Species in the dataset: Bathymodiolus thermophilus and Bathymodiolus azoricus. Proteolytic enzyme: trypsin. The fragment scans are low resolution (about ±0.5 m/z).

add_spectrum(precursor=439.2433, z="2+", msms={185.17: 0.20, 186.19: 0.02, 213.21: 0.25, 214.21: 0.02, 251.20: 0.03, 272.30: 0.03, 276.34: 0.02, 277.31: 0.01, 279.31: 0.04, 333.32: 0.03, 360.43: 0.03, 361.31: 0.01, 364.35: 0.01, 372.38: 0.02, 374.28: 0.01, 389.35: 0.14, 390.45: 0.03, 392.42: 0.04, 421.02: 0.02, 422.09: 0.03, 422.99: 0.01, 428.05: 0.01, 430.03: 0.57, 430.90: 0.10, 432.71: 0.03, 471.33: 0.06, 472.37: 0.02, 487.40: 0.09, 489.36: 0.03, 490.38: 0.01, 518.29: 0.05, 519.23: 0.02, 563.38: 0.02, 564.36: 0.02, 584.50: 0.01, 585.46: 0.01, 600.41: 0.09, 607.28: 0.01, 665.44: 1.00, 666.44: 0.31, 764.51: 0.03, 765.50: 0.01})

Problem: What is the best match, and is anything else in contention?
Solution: IVFEGANK
Certainty: probable

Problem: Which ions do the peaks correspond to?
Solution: 185.17 = a2 | 213.21 = b2 | 333.32 = y6++ | 360.43 = b3 | 372.38 = y4-NH3 | 389.35 = y4 | 390.45 = y4 iso1 | 430.03 = p-H2O++ | 471.33 = b4-H2O | 472.37 = b4-H2O iso1 | 489.36 = b4 | 490.38 = b4 iso1 | 518.29 = y5 | 519.23 = y5 iso1 | 600.41 = b6-NH3 | 665.44 = y6 | 666.44 = y6 iso1 | 764.51 = y7 | 765.50 = y7 iso1

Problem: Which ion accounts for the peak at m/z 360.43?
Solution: That peak, m/z 360.43, is b3: the first 3 residues (IVF), charge 1+.

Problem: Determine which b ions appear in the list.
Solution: b2, b3 and b4.

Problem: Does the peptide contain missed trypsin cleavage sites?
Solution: Count: 0.